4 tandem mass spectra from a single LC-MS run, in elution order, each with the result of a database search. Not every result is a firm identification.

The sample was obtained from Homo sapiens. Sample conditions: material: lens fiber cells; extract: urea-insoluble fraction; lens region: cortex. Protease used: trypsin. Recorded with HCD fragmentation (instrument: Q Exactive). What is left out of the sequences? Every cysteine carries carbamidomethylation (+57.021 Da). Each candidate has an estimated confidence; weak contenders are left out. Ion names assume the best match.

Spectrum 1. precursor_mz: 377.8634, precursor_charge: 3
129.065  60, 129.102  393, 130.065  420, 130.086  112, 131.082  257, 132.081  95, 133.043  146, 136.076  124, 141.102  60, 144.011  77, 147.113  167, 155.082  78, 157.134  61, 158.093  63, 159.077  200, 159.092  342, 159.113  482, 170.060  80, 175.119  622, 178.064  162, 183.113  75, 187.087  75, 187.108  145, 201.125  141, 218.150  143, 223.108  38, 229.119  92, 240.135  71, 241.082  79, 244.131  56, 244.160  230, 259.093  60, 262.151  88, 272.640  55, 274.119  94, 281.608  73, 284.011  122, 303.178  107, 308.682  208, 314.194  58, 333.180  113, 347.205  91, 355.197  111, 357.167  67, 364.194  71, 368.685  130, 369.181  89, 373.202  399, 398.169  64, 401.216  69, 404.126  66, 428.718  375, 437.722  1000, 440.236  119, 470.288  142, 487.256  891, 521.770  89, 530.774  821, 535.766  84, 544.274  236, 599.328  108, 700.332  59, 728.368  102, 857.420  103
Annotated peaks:
437.722,y7^2
487.256,y8^2
530.774,y9^2
175.119,y1
159.113,internal-SV-CO
373.202,y6^2
428.718,y7-H2O^2
131.082,a2
244.160,y4^2
308.682,y5^2
159.077,b2
187.108,internal-SV
470.288,y4-NH3
201.125,internal-VE-CO
599.328,y5-NH3
857.420,y7-NH3
728.368,y6-NH3
229.119,internal-VE
521.770,y9-H2O^2
369.181,b4-H2O
241.082,internal-EE-H2O
240.135,b3-H2O
364.194,y6-H2O^2
158.093,y1-NH3
259.093,internal-EE
314.194,y2-NH3
Top candidate: ASVEEEGVRR
How sure: 99%
Modifications: none; Formula: C45H78N16O18; Bonds covered: 7 of 9; Organism: Homo sapiens; Peptide ends: one end was not made by the enzyme

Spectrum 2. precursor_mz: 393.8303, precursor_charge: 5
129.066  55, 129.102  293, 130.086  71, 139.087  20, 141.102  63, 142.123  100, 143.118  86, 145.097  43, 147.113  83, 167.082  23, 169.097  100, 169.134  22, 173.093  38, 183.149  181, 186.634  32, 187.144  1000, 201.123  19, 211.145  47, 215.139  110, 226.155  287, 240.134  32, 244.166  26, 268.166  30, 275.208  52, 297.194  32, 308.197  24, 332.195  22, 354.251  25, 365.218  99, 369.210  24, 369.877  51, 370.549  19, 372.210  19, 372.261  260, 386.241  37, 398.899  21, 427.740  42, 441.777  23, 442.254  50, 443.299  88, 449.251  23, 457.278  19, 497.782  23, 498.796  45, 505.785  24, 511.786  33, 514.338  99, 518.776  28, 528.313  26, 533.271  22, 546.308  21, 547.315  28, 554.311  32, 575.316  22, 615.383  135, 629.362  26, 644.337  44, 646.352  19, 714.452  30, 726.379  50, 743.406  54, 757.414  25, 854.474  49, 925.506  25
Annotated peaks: none made
Top candidate: unknown

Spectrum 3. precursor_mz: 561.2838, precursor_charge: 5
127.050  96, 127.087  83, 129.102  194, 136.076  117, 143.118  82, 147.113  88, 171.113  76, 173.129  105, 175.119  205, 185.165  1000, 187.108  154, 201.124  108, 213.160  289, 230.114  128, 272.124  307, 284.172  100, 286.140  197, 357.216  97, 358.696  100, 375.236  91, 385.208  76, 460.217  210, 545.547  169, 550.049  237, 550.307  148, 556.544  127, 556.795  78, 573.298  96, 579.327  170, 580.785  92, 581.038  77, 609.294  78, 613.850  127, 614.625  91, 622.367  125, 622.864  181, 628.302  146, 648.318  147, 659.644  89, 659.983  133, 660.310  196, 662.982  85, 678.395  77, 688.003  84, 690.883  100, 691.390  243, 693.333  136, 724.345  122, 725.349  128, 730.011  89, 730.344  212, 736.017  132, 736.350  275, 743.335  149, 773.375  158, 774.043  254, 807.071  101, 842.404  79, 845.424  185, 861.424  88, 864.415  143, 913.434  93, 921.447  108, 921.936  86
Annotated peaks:
185.165,a2
272.124,internal-GDV
213.160,b2
736.350,y18^3 13C
175.119,y1
286.140,internal-LGD
845.424,y7
579.327,y5
743.335,y12-NH3^2
659.983,y16^3
736.017,y18^3
358.696,y6^2
357.216,a4
375.236,y3
385.208,b4
Top candidate: VLGDVIEVH[Oxidation]GKHEERQDEHGFISR
How sure: 15%
Close rivals: VLGDVIEVHGKH[Oxidation]EERQDEHGFISR (15%)

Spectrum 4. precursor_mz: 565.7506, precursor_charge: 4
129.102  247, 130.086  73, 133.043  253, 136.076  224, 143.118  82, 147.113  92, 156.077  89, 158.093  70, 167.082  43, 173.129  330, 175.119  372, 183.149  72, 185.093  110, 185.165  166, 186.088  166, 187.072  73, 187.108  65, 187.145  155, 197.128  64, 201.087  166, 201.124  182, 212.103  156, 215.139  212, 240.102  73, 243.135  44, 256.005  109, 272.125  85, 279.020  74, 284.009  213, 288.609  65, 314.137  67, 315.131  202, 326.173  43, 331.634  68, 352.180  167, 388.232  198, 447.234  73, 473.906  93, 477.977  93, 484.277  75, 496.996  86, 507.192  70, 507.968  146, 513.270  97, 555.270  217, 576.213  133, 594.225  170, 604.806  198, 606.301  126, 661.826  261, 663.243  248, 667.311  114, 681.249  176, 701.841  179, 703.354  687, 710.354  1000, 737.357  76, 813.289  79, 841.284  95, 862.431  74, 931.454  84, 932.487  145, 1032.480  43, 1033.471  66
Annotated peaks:
710.354,y12^2
175.119,y1
661.826,y11^2
133.043,imm. C(cam)
663.243,b6-H2O
555.270,y9^2
388.232,y3
604.806,y10^2
701.841,y12-NH3^2
681.249,b6
594.225,b5
576.213,b5-H2O
841.284,b7
473.906,y12^3
813.289,a7
737.357,y6
447.234,y7^2
158.093,y1-NH3
507.192,b4
Top candidate: M[Oxidation]E[Dehydrated]FTSSCPNVSERSFDNVR
How sure: 40%
Close rivals: M[Oxidation]EFTS[Dehydrated]SCPNVSERSFDNVR (20%); M[Oxidation]EFT[Dehydrated]SSCPNVSERSFDNVR (15%); M[Oxidation]EFTSS[Dehydrated]CPNVSERSFDNVR (10%)
Organism: Homo sapiens